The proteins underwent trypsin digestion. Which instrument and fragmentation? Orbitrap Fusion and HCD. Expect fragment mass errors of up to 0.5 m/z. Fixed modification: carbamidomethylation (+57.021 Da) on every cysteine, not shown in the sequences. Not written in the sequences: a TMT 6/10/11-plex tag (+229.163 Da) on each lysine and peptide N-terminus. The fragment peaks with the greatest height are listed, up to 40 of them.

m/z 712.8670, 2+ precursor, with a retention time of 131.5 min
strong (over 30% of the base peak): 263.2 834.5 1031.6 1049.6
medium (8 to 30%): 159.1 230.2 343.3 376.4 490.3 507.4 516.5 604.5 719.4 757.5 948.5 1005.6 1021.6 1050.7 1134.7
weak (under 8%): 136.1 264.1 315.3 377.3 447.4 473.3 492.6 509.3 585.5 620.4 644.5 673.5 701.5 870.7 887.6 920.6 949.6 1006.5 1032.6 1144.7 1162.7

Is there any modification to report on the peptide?
No reportable modification.

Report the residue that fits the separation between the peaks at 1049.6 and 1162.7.
gap=113.1; residue=leucine or isoleucine (L/I); residue mass=113.1

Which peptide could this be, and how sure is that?
  LFNDDNTIPF [near certain, 99%]

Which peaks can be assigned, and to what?
263.2 (y(2)), 315.3 (a(1)), 343.3 (b(1)), 376.4 (y(3)), 490.3 (b(2)), 604.5 (b(3)), 701.5 (b(4)-H2O), 719.4 (b(4)), 834.5 (b(5)), 920.6 (a(6)), 948.5 (b(6)), 949.6 (b(6) M+1), 1021.6 (a(7)), 1031.6 (b(7)-H2O), 1049.6 (b(7)), 1050.7 (b(7) M+1), 1134.7 (a(8)), 1144.7 (b(8)-H2O), 1162.7 (b(8))